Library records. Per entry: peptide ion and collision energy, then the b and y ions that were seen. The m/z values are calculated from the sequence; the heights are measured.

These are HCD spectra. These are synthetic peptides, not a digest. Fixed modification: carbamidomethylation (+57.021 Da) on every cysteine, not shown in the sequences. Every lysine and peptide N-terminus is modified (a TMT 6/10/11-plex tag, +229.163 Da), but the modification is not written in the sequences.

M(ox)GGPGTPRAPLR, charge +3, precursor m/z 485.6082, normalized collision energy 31
175.119; 1000 <y1>
193.132; 10 <y3^2>
288.203; 20 <y2>
355.227; 260 <y6^2>
377.206; 50 <b1>
385.256; 110 <y3>
405.751; 20 <y7^2>
434.227; 30 <b2>
456.293; 200 <y4>
482.788; 50 <y9^2>
491.249; 280 <b3>
500.266; 90 <b8^2>
511.299; 150 <y10^2>
535.784; 100 <b9^2>
539.809; 790 <y11^2>
640.853; 490 <b11^2>
645.323; 190 <b5>
746.370; 140 <b6>

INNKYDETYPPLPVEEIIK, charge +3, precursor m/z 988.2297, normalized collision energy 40
343.254; 130 <b1>
376.276; 670 <y1>
457.297; 70 <b2>
464.803; 90 <b4^2>
489.360; 540 <y2>
528.829; 50 <y7^2>
546.334; 70 <b5^2>
571.340; 60 <b3>
585.371; 10 <y8^2>
602.444; 310 <y3>
603.848; 1000 <b6^2>
633.897; 10 <y9^2>
668.369; 580 <b7^2>
682.424; 210 <y10^2>
718.893; 650 <b8^2>
731.486; 250 <y4>
800.425; 390 <b9^2>
848.951; 140 <b10^2>
860.529; 310 <y5>
897.477; 20 <b11^2>
928.598; 100 <b4>
954.019; 20 <b12^2>
959.597; 110 <y6>
1056.650; 750 <y7>
1091.661; 50 <b5>
1169.734; 70 <y8>
1206.688; 270 <b6>
1237.665; 10 <b17^2>
1266.787; 150 <y9>
1335.731; 160 <b7>
1363.840; 140 <y10>
1436.779; 130 <b8>
1599.842; 70 <b9>

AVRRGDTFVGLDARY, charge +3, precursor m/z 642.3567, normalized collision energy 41
182.081; 80 <y1>
278.692; 20 <b3^2>
301.207; 90 <b1>
338.182; 30 <y2>
356.743; 130 <b4^2>
385.253; 60 <b5^2>
400.276; 60 <b2>
409.219; 1000 <y3>
442.767; 220 <b6^2>
493.291; 20 <b7^2>
524.246; 30 <y4>
556.377; 30 <b3>
566.825; 60 <b8^2>
616.359; 40 <b9^2>
644.870; 100 <b10^2>
694.352; 100 <y6>
701.412; 50 <b11^2>
758.925; 250 <b12^2>
793.420; 50 <y7>
940.489; 30 <y8>
1041.536; 80 <y9>

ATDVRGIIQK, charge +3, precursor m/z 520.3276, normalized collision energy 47
301.207; 190 <b1>
376.276; 330 <y1>
386.729; 50 <b5^2>
402.255; 150 <b2>
415.240; 30 <b6^2>
471.782; 20 <b7^2>
472.316; 20 <y6^2>
504.334; 310 <y2>
517.282; 1000 <b3>
521.850; 360 <y7^2>
528.324; 20 <b8^2>
592.353; 10 <b9^2>
616.350; 100 <b4>
617.418; 180 <y3>
730.502; 20 <y4>
787.524; 100 <y5>

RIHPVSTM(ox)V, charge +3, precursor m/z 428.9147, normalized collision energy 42
118.086; 200 <y1>
193.639; 80 <b1^2>
265.122; 30 <y2>
318.711; 1000 <b3^2>
367.237; 960 <b4^2>
386.271; 160 <b1>
416.771; 760 <b5^2>
460.287; 530 <b6^2>
499.355; 70 <b2>
510.811; 90 <b7^2>
636.414; 380 <b3>
733.467; 30 <b4>

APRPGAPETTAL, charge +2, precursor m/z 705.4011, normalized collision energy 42
132.102; 438 <y1>
203.139; 382 <y2>
301.207; 1000 <b1>
390.240; 180 <b6^2>
438.766; 169 <b7^2>
503.288; 899 <b8^2>
553.811; 663 <b9^2>
554.361; 101 <b3>
604.335; 663 <b10^2>
631.330; 214 <y6>
639.854; 214 <b11^2>
708.435; 112 <b5>
779.473; 112 <b6>
856.441; 146 <y9>
1005.568; 214 <b8>
1106.616; 90 <b9>
1109.595; 281 <y11>
1207.663; 90 <b10>

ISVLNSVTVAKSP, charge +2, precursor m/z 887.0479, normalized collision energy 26
343.254; 178 <b1>
430.286; 67 <b2>
529.355; 133 <b3>
560.361; 67 <y3>
631.398; 133 <y4>
642.439; 133 <b4>
730.466; 67 <y5>
756.482; 44 <b5>
786.000; 645 <b11^2>
829.516; 1000 <b12^2>
831.514; 111 <y6>
843.514; 44 <b6>
930.582; 44 <y7>
942.582; 89 <b7>
1017.614; 67 <y8>
1131.657; 67 <y9>
1142.698; 67 <b9>
1213.735; 44 <b10>
1244.741; 67 <y10>
1430.842; 44 <y12>

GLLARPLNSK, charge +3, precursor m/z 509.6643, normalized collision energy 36
287.192; 107 <b1>
370.753; 786 <b5^2>
376.276; 214 <y1>
394.247; 214 <y5^2>
400.276; 322 <b2>
463.308; 428 <y2>
507.816; 71 <y7^2>
513.360; 643 <b3>
532.843; 71 <b8^2>
564.359; 143 <y8^2>
576.359; 107 <b9^2>
577.351; 821 <y3>
584.397; 357 <b4>
620.901; 107 <y9^2>
690.435; 250 <y4>
740.498; 36 <b5>
787.488; 1000 <y5>